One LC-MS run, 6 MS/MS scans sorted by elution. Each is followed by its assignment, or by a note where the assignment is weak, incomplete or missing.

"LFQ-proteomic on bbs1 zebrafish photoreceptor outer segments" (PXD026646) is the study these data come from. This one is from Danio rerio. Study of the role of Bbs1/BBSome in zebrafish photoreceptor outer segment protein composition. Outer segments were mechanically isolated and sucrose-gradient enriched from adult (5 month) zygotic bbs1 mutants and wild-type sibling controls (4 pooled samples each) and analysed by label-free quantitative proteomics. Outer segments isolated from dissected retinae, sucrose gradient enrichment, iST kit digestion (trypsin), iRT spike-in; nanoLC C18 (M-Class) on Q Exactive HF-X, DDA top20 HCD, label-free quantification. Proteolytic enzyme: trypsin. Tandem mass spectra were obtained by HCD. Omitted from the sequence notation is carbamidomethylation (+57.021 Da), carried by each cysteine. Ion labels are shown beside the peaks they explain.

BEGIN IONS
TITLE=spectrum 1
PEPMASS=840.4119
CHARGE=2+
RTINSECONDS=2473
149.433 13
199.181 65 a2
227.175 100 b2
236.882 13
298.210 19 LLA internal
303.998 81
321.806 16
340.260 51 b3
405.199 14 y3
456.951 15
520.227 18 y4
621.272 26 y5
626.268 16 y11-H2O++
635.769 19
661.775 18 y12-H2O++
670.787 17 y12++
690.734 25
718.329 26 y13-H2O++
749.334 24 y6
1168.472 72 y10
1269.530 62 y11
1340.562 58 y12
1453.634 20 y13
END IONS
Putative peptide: LLLATGSM(+15.99)QQTDEEK, secure, 99%
PTMs: oxidation on M8
Theoretical neutral mass: 1678.8084 Da
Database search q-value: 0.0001
Protein match: Ubiquinol-cytochrome-c reductase complex assembly factor 2 (uqcc2, Q6PBU7)

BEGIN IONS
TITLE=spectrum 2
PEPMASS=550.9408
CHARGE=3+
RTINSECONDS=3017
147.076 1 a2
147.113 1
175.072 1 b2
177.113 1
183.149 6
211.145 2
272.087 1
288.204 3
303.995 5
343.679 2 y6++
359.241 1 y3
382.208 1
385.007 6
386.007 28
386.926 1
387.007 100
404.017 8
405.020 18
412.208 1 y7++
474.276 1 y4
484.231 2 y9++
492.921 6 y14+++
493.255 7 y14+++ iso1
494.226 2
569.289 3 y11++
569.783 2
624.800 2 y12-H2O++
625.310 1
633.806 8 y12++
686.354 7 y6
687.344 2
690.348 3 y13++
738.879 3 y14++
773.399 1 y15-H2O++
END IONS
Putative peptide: SSPIEGLSGHPDDIAR, secure, 99%
PTMs: none
Theoretical neutral mass: 1649.8009 Da
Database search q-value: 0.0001
Protein match: Plasma membrane calcium-transporting ATPase 4 isoform X1 (atp2b1b, A0AC58IVH3)

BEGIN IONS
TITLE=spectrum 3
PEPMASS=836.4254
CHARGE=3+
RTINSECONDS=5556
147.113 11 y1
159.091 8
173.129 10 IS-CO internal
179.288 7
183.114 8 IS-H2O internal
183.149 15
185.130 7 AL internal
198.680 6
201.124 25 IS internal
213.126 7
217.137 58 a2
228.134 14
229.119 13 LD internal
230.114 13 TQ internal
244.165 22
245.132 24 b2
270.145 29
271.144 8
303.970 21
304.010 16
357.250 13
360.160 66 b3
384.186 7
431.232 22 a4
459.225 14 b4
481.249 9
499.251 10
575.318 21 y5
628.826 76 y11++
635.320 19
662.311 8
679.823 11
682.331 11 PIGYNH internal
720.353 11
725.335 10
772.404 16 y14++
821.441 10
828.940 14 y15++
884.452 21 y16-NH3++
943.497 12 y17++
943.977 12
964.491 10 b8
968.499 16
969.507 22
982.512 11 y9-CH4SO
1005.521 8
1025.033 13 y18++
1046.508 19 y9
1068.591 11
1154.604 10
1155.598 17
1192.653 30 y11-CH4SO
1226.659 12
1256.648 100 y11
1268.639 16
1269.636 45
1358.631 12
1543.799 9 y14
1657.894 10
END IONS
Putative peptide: MLDVYTQISSIPIGYNHPALM(+15.99)K, probable, 90%
PTMs: oxidation on M21
Theoretical neutral mass: 2506.2600 Da
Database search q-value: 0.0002
Protein match: 4-aminobutyrate aminotransferase, mitochondrial isoform X1 (abat, A0AC58IH31)

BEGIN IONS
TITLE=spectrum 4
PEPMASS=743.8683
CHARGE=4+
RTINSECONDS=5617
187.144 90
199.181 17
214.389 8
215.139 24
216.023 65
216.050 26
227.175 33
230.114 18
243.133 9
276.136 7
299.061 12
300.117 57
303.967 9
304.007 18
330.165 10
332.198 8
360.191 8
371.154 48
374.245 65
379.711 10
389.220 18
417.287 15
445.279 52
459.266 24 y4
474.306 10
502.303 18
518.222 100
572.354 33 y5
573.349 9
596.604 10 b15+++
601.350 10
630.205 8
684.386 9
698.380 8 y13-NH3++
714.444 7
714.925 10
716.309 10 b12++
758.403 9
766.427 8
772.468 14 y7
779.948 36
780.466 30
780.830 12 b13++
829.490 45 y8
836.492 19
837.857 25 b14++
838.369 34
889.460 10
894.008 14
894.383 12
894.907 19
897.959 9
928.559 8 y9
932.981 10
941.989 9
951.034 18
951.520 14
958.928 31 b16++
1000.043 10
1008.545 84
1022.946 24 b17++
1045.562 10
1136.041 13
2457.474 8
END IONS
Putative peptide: RVTNDARENEMDENLEQVGSIIGNLR, probable, 90%
PTMs: none
Theoretical neutral mass: 2971.4418 Da
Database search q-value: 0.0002
Protein match: Synaptosomal-associated protein 25-B (snap25b, Q6PC54)

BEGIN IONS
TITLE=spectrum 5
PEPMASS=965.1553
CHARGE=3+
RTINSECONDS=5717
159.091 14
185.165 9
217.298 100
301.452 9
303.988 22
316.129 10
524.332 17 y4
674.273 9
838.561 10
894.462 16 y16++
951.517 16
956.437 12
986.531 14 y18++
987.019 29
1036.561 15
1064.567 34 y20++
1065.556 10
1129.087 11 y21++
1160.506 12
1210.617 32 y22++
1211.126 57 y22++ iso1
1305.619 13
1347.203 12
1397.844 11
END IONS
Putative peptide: TTDGVYEGVAIGGDRYPGSVFIDHVLR, uncertain, 60%

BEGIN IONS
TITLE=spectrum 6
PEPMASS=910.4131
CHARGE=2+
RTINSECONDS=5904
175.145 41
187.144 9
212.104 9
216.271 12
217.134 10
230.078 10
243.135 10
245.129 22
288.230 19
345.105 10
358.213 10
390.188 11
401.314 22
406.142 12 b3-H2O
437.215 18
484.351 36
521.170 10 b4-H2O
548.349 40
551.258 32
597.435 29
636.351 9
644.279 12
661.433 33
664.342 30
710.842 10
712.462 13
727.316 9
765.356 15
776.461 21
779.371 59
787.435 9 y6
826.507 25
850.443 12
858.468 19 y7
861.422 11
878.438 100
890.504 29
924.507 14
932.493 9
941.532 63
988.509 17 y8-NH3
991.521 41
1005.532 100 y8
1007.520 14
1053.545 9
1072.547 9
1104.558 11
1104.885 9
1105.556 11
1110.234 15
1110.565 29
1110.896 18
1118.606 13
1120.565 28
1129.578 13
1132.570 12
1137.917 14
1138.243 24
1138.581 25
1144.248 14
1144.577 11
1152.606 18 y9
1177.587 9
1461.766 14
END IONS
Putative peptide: EFM(+15.99)DEFFAQIEEIR, probable, 90%
PTMs: oxidation on M3
Theoretical neutral mass: 1818.8135 Da
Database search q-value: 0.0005
Protein match: Syntaxin-3 (stx3a, B8A651)